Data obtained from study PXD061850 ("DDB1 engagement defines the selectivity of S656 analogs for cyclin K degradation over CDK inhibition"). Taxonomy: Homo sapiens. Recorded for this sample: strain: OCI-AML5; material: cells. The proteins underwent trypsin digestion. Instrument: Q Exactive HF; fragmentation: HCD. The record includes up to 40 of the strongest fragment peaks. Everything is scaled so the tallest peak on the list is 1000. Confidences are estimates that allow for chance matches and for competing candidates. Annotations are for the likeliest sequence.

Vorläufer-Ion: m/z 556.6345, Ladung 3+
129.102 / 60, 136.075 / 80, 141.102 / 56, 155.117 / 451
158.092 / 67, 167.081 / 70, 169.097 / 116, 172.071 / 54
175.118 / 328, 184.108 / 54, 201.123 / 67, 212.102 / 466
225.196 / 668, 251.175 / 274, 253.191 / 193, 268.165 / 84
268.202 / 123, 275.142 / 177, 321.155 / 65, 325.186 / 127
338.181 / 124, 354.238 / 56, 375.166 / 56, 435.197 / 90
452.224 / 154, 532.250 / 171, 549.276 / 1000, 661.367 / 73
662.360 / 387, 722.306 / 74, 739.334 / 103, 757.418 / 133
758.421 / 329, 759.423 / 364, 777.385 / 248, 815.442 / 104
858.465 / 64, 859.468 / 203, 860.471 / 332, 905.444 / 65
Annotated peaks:
y4: 549.276
int(PN): 212.102
y5: 662.360
y1: 175.118
b2-NH3: 251.175
y6: 777.385
y4++: 275.142
y4-NH3: 532.250
y3: 452.224
int(PNL): 325.186
y2: 338.181
b2: 268.202
y3-NH3: 435.197
Y immonium: 136.075
y1-NH3: 158.092
y8: 905.444
y2-NH3: 321.155
int(PNY): 375.166
int(GN): 172.071
int(PN-CO): 184.108
Interpretation: [Delta:H(2)C(2)]-LKPNLGNGADLPNYR
P(correct): 80%
Not ruled out: n/a
Precursor neutral mass: 1666.882 Da